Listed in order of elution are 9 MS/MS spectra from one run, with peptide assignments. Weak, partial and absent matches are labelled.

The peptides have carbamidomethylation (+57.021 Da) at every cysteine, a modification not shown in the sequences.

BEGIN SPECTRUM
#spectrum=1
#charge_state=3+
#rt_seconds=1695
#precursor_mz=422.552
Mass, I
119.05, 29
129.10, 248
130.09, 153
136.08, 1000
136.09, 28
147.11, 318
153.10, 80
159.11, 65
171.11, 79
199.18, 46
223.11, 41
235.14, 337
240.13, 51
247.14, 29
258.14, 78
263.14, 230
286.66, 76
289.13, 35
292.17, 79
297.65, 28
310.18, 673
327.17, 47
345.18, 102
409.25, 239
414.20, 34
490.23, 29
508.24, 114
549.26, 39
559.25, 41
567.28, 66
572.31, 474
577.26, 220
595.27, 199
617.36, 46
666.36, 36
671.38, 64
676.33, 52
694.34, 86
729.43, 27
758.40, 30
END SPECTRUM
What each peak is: 147.11 y1 +K, 310.18 y2 +Y, 409.25 y3 +V, 572.31 y4 +Y, 286.66 y4(2+), 671.38 y5 +V, 758.40 y6 +S, 258.14 b2 +KE, 345.18 b3 +S, 508.24 b4 +Y, 595.27 b5 +S, 694.34 b6 +V, 129.10 y1-H2O, 130.09 y1-NH3, 292.17 y2-H2O, 240.13 b2-H2O, 327.17 b3-H2O, 490.23 b4-H2O, 577.26 b5-H2O, 289.13 b5-H2O(2+), 676.33 b6-H2O, 567.28 a5, 235.14 VY-CO internal, 263.14 VY internal, 136.08 immonium Y
Possible identities: {"KESYSVYVYK": "99%"}
Share of listed intensity explained: 89%

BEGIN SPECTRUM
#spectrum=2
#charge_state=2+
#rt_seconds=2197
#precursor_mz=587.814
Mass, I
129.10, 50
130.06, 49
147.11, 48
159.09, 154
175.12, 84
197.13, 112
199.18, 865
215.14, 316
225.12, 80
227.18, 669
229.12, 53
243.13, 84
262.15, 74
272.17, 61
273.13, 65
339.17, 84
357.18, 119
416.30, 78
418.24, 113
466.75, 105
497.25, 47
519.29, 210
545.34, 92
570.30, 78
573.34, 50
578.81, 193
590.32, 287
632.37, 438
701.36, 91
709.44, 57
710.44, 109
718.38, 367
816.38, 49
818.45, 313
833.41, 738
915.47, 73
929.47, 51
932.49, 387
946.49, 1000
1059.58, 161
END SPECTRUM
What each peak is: 147.11 y1 +K, 416.30 y3 +LR, 545.34 y4 +E, 632.37 y5 +S, 818.45 y6 +W, 932.49 y7 +N, 466.75 y7(2+), 243.13 b2 +EL, 357.18 b3 +N, 129.10 y1-H2O, 915.47 y7-NH3, 225.12 b2-H2O, 339.17 b3-H2O, 215.14 a2, 578.81 p-H2O(2+), 159.09 immonium W
Possible identities: {"ELNWSELRK": "99%"}
Share of listed intensity explained: 32%
Protein's organism: Mus musculus
Further peaks fit a co-eluting peptide: ILLDQATGVSR, charge 2, m/z 586.83; its peaks: 175.12 y1, 227.18 b2, 262.15 y2, 418.24 y4, 519.29 y5, 590.32 y6, 718.38 y7, 833.41 y8, 946.49 y9, 1059.58 y10

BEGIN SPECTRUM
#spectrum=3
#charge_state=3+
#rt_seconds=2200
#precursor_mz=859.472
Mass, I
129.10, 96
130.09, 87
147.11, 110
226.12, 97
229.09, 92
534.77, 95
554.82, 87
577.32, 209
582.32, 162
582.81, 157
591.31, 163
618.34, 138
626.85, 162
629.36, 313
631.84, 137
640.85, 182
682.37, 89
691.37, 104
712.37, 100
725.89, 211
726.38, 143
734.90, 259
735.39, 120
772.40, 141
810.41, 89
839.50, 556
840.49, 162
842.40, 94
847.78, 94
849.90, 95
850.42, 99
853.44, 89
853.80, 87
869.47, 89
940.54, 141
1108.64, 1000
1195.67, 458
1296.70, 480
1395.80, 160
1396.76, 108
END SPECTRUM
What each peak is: 147.11 y1 +K, 629.36 y7, 839.50 y9 +PL, 940.54 y10 +T, 1108.64 y12 +PA, 554.82 y12(2+), 1195.67 y13 +S, 1296.70 y14 +T, 1395.80 y15 +V, 772.40 b6, 534.77 b9(2+) +PQA, 591.31 b10(2+) +L, 640.85 b11(2+) +V, 691.37 b12(2+) +T, 734.90 b13(2+) +S, 869.47 b16(2+) +PAT, 129.10 y1-H2O, 130.09 y1-NH3, 582.32 b10-H2O(2+), 582.81 b10-NH3(2+), 631.84 b11-H2O(2+), 682.37 b12-H2O(2+), 725.89 b13-H2O(2+), 726.38 b13-NH3(2+), 810.41 b15-NH3(2+), 853.80 p-NH3(3+), 226.12 PQ internal
Possible identities: {"QTEREKPQALVTSPATPLPAGSGIK": "90%"}
Share of listed intensity explained: 78%
Protein's organism: Mus musculus

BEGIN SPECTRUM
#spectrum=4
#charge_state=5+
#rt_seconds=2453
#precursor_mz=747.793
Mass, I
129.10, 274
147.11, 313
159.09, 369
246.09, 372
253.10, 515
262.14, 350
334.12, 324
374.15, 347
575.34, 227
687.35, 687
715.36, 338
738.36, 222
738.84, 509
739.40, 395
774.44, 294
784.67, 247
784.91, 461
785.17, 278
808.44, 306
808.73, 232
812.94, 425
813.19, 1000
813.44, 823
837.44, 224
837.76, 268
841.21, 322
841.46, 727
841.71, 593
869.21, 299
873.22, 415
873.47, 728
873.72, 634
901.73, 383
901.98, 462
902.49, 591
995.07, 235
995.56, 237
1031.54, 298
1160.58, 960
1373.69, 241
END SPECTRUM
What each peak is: 147.11 y1 +K, 1373.69 y13, 808.44 y22(3+), 837.44 y23(3+) +S, 246.09 b2 +MN, 374.15 b3 +Q, 687.35 b6 +LLS, 129.10 y1-H2O
Possible identities: {"MNQLLSRTPALSPQRPLTTQQPQSGTLKEPDSSK": "60%", "other": "40%"}

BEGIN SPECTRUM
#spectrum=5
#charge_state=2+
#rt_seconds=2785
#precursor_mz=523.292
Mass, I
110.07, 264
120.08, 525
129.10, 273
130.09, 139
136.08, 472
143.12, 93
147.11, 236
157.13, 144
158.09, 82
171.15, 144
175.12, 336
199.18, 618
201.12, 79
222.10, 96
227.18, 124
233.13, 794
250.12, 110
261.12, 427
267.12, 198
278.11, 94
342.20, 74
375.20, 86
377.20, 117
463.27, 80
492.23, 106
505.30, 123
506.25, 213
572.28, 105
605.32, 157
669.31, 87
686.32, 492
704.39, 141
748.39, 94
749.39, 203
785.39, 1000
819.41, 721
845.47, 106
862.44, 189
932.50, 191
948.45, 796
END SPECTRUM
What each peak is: 147.11 y1 +K, 377.20 y3 +TE, 492.23 y4 +D, 605.32 y5 +L, 704.39 y6 +V, 819.41 y7 +D, 932.50 y8 +L, 227.18 b2 +LL, 342.20 b3 +D, 129.10 y1-H2O, 130.09 y1-NH3, 199.18 a2
Possible identities: {"LLDVLDTEK": "99%"}
Share of listed intensity explained: 28%
Protein's organism: Mus musculus

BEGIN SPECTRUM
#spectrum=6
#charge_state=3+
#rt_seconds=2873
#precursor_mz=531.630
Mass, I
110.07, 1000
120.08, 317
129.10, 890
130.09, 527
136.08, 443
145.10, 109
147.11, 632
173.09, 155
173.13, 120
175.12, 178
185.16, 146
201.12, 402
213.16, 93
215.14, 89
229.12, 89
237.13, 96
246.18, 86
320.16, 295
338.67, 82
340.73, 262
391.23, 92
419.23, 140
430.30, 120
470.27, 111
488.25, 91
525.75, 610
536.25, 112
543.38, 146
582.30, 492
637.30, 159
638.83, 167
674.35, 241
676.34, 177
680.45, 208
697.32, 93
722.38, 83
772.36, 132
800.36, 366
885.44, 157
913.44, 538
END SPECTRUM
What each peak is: 147.11 y1 +K, 246.18 y2 +V, 430.30 y4 +LA, 543.38 y5 +L, 680.45 y6 +H, 340.73 y6(2+), 536.25 b4, 637.30 b5 +T, 800.36 b6 +Y, 913.44 b7 +I, 525.75 b8(2+) +H, 582.30 b9(2+) +L, 638.83 b10(2+) +L, 674.35 b11(2+) +A, 129.10 y1-H2O, 130.09 y1-NH3, 772.36 a6, 885.44 a7, 110.07 immonium H, 136.08 immonium Y
Possible identities: {"SRYETYIHLLAVK": "99%"}
Share of listed intensity explained: 71%
Protein's organism: Mus musculus

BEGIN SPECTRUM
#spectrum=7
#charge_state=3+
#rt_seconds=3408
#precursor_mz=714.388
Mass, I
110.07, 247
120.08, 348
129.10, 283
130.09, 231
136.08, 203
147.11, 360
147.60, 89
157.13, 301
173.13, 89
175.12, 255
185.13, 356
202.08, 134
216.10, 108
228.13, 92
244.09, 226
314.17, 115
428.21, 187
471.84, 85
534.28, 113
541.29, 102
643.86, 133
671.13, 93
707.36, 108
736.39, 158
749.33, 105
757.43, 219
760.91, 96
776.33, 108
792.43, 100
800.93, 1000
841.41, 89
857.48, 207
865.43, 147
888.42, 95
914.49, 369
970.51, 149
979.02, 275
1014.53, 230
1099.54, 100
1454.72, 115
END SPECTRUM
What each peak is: 147.11 y1 +K, 643.86 y11(2+), 757.43 y13(2+) +NL, 800.93 y14(2+) +S, 857.48 y15(2+) +I, 914.49 y16(2+) +N, 979.02 y17(2+) +E, 1014.53 y18(2+) +A, 185.13 b2 +LA, 314.17 b3 +E, 428.21 b4 +N, 541.29 b5 +I, 129.10 y1-H2O, 130.09 y1-NH3, 792.43 y14-NH3(2+), 970.51 y17-NH3(2+), 157.13 a2, 202.08 SN internal, 216.10 EN-CO internal, 228.13 NI internal, 244.09 EN internal
Possible identities: {"LAENISNLNNSLRAEELLK": "90%"}
Share of listed intensity explained: 66%
Protein's organism: Mus musculus

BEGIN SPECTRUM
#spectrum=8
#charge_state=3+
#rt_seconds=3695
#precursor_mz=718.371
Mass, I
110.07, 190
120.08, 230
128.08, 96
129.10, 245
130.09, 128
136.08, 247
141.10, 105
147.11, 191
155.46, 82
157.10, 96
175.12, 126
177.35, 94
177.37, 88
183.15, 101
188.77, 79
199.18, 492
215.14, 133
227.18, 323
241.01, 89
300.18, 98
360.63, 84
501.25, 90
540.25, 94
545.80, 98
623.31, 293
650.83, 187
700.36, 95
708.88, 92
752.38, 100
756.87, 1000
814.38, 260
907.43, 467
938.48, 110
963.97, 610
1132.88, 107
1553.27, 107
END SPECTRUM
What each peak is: 175.12 y1 +R, 623.31 y5, 650.83 y11(2+), 756.87 y13(2+) +PD, 814.38 y14(2+) +D, 907.43 y15(2+) +W, 963.97 y16(2+) +L, 227.18 b2 +LI, 199.18 a2, 136.08 immonium Y
Possible identities: {"LILWDPDRYGTTVPYTSR": "90%"}
Share of listed intensity explained: 57%
Protein's organism: Mus musculus

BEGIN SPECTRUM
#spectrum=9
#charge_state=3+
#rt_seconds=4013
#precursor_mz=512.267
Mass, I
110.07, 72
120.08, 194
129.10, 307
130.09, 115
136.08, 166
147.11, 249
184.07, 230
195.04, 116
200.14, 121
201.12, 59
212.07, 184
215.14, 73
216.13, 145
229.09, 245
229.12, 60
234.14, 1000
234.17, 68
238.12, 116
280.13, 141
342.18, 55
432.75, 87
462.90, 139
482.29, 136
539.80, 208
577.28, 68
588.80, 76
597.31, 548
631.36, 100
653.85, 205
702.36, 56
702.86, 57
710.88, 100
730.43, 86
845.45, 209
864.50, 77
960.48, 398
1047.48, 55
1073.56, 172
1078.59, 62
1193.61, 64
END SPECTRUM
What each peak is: 147.11 y1 +K, 234.14 y2 +S, 864.50 y7, 432.75 y7(2+), 482.29 y8(2+) +V, 1078.59 y9 +D, 539.80 y9(2+), 1193.61 y10 +D, 597.31 y10(2+), 653.85 y11(2+) +I, 710.88 y12(2+) +N, 229.09 b2 +NN, 342.18 b3 +I, 129.10 y1-H2O, 130.09 y1-NH3, 216.13 y2-H2O, 588.80 y10-NH3(2+), 702.36 y12-NH3(2+), 212.07 b2-NH3, 201.12 ID-CO internal, 229.12 ID internal, 120.08 immonium F, 702.86 y12-NH3(2+) 13C
Possible identities: {"NNIDDVVRFLDSK": "99%"}
Share of listed intensity explained: 65%

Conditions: Species in the dataset: Homo sapiens and Mus musculus. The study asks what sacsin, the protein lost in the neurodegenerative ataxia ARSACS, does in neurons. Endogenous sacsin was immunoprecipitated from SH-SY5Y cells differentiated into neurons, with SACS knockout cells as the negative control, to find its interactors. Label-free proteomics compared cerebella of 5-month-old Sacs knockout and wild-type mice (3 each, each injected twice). Sample details: strain: C57BL/6; material: cerebellum; genotype: wild type; extract: whole tissue lysate (8 M urea); method: Orbitrap Exploris 480. The digestion used trypsin. The method of fragmentation was HCD.